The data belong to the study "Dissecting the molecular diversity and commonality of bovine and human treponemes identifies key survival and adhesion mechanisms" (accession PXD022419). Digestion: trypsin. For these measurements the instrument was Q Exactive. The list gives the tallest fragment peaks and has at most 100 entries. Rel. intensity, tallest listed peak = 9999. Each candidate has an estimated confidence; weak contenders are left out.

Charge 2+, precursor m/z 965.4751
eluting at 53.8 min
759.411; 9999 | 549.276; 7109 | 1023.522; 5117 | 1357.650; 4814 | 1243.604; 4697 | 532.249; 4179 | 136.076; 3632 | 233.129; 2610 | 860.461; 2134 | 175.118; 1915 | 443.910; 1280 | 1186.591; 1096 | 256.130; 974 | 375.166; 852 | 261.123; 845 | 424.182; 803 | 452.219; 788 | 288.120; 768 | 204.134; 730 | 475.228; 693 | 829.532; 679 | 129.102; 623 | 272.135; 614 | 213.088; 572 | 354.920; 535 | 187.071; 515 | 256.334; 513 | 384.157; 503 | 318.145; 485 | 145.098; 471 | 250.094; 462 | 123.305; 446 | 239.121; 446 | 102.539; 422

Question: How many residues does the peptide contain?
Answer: 17 amino acid residues.

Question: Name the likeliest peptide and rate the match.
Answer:
* ATTEGLNGYYTPLPYNR	99%

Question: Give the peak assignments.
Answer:
m/z 136.08: immonium Y
m/z 145.10: a2
m/z 175.12: y1
m/z 187.07: int(EG)
m/z 233.13: int(PY-CO)
m/z 256.13: b3-H2O
m/z 261.12: int(PY)
m/z 272.14: y2-NH3
m/z 288.12: int(TEG)
m/z 375.17: int(PYN)
m/z 384.16: int(GYY)
m/z 452.22: y3
m/z 532.25: y4-NH3
m/z 549.28: y4
m/z 759.41: y6
m/z 860.46: y7
m/z 1023.52: y8
m/z 1186.59: y9
m/z 1243.60: y10
m/z 1357.65: y11

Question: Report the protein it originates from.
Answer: Uncharacterized protein (FUT82_15435, A0A0B7GUU1, Treponema phagedenis), residues 75 to 91.

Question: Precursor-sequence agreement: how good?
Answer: Error in ppm: +4.6 (calculated m/z 965.4707).

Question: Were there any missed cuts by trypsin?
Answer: None.